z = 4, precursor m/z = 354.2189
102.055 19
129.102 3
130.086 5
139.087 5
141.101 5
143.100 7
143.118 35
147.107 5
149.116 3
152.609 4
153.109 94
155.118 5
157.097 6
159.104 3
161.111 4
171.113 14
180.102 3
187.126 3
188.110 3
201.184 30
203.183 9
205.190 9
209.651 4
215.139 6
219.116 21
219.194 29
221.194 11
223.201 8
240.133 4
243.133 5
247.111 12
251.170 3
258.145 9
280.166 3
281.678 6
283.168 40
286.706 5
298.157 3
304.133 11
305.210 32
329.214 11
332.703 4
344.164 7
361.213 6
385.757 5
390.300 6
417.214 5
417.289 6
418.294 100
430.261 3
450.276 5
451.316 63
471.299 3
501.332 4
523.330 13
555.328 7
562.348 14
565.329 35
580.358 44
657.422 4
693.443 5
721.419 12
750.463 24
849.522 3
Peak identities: 451.316 [y1+ +K(itraq8)]; 580.358 [y2+ +E]; 693.443 [y3+ +L]; 750.463 [y4+ +G]; 418.294 [b1+ +(itraq8)-I]; 565.329 [b2+ +M(ox)]; 721.419 [b4+ +VG]; 562.348 [y2-H2O+]; 281.678 [y2-H2O++]; 501.332 [b2-CH4SO+]; 657.422 [b4-CH4SO+]; 390.300 [a1+]; 304.133 [int(M(ox)VG)]; 417.214 [int(M(ox)VGL)]; 102.055 [immonium E]; 305.210 [whole tag]
Top candidate: (itraq8)-IM(ox)VGLEK(itraq8) 0.99
Chemical formula: C49[13C]14H112N14[15N]2O17S
Monoisotopic mass: 1412.8522 Da
Precursor error: -4.1 ppm
Share of listed intensity explained: 44%
Bonds covered: 6 of 6

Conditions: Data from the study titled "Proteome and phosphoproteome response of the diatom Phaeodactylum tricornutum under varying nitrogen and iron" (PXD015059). Organism of origin: Phaeodactylum tricornutum. Sample conditions: material: cells. Enzyme: trypsin. For these measurements the instrument was LTQ Orbitrap Velos.